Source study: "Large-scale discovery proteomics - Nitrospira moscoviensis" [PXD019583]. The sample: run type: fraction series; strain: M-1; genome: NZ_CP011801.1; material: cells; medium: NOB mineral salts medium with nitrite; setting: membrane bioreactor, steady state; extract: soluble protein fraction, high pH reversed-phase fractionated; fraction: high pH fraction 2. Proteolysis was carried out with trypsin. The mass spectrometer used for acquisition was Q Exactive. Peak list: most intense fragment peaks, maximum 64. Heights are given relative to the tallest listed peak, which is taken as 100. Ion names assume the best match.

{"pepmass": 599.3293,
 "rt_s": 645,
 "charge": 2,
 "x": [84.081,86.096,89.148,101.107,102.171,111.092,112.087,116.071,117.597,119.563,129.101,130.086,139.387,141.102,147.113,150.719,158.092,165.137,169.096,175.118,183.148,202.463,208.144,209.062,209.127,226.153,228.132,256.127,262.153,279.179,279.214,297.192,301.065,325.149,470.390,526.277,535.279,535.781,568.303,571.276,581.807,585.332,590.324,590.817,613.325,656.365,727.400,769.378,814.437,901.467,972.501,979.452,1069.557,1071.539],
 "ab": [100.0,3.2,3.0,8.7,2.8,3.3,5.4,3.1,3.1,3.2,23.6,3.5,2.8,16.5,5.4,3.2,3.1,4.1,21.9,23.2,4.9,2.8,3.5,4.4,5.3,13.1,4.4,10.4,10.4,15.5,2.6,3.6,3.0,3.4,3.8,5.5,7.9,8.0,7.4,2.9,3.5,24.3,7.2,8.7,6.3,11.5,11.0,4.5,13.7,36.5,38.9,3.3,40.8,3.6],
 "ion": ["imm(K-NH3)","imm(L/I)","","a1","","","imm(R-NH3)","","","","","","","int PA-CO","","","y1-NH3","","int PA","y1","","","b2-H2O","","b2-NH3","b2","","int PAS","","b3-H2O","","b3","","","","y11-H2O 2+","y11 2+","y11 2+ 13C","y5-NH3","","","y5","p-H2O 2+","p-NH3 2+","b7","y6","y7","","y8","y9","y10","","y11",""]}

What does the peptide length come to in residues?
It contains 12 residues.

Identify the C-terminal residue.
That is arginine (R).

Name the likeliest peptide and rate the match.
#1 KPASSAAPLAER	secure

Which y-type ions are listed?
y1, y5, y6, y7, y8, y9, y10 and y11.

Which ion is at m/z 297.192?
For m/z 297.192, the assignment is b3: the first 3 residues (KPA), charge 1+.

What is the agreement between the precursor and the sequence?
The theoretical value, m/z 599.3329, yields a relative error of -6.1 ppm.